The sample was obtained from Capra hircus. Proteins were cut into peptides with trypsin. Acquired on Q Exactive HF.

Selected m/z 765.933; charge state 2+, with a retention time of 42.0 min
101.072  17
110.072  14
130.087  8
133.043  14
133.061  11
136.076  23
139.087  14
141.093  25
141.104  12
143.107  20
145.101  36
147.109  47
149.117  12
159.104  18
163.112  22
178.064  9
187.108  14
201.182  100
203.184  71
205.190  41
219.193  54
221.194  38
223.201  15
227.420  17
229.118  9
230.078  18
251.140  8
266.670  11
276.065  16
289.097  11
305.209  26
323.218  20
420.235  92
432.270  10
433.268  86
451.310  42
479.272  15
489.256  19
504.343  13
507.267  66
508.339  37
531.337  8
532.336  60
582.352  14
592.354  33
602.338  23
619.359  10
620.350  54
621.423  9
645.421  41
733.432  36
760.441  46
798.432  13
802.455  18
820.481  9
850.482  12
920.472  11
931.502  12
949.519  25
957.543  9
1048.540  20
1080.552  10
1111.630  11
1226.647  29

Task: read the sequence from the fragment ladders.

With m/z 765.933 and charge 2+, the precursor has a neutral mass of 1529.851 Da.

y-ion series, C-terminus onward, starting at 19.018 (water plus a proton):
y1 451.310: +432.292 = K(+304.21)
y2 582.352: +131.042 = M
y4 798.432: +216.080 = a mass that would fit D + T, or E + S
y ion 1111.630: +313.198 = an open gap
From the last y ion up to MH+: 419.23 = D with the terminal +304.21

From a start of one proton (1.007), the b ions read from the N-terminal end:
b1 420.235: +419.228 = D with the terminal +304.21
b2 507.267: +87.032 = S
b3 620.350: +113.083 = L/I
b4 733.432: +113.082 = L/I
b5 820.481: +87.049 = S
b6 949.519: +129.038 = E
b7 1080.552: +131.033 = M
The last b ion falls 432.30 short of MH+ minus water, which corresponds to K(+304.21)

We match the spectrum to [+304.2054]-DSILSEMK[+304.2054], calculated mass 1529.858 Da. Note that the steps do not separate L from I.

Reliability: 99%
Peak labels: 420.235 (b(1)); 507.267 (b(2)); 620.350 (b(3)); 451.310 (y(1)); 733.432 (b(4)); 592.354 (a(3)); 305.209 (intact tag); 949.519 (b(6)); 602.338 (b(3)-H2O); 489.256 (b(2)-H2O); 802.455 (b(5)-H2O); 479.272 (a(2)); 582.352 (y(2)); 798.432 (y(4)); 931.502 (b(6)-H2O); 1111.630 (y(7)); 1080.552 (b(7)); 820.481 (b(5))